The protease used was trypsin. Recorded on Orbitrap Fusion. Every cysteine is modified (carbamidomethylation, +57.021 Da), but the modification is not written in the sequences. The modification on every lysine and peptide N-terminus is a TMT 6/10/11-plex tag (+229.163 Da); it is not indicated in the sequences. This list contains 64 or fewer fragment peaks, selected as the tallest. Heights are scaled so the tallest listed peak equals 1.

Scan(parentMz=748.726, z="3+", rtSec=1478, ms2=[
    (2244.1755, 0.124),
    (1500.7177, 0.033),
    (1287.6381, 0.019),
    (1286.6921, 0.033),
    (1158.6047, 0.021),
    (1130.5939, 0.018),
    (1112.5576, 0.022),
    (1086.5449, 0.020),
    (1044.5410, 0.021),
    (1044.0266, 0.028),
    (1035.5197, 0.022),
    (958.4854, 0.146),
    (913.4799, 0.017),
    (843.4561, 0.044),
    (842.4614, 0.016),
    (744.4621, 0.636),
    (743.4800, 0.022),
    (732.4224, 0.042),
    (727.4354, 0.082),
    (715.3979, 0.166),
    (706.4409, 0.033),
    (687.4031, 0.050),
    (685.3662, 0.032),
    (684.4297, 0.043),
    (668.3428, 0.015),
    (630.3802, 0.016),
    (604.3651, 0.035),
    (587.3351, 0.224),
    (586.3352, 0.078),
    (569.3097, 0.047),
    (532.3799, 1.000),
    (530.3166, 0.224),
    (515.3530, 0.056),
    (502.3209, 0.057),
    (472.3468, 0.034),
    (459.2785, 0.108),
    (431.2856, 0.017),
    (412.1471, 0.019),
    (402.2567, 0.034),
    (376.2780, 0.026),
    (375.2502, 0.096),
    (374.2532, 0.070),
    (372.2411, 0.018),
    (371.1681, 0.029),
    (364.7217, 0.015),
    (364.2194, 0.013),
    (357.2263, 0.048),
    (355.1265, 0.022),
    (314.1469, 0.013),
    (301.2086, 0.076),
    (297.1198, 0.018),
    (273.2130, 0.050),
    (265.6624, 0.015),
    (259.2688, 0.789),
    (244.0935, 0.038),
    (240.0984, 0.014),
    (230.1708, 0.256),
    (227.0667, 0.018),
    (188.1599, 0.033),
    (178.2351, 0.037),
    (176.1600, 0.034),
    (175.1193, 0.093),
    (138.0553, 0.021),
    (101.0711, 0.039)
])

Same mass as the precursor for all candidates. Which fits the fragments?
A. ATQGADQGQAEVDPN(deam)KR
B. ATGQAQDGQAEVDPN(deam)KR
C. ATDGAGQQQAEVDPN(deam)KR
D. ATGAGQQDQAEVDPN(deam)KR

Chosen: D (ATGAGQQDQAEVDPN(deam)KR). Matched b and y ions by option: 12 for A, 12 for B, 10 for C and 14 for D.

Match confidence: firm
Ions assigned:
* 532.3799 = y_2
* 744.4621 = y_4
* 230.1708 = tag ion
* 587.3351 = b_5
* 530.3166 = b_4
* 715.3979 = b_6
* 958.4854 = b_8
* 2244.1755 = precursor
* 459.2785 = b_3
* 175.1193 = y_1
* 727.4354 = y_4-NH3
* 301.2086 = b_1
* 502.3209 = a_4
* 515.3530 = y_2-NH3
* 687.4031 = a_6
* 273.2130 = a_1
* 843.4561 = b_7
* 101.0711 = imm. Q
* 244.0935 = int QD
* 402.2567 = b_2
* 1286.6921 = y_9
* 1500.7177 = b_13
* 1086.5449 = b_9
* 431.2856 = a_3
* 630.3802 = y_3-NH3
* 842.4614 = y_5-NH3
* 314.1469 = int GQQ
* 364.2194 = y_4-NH3++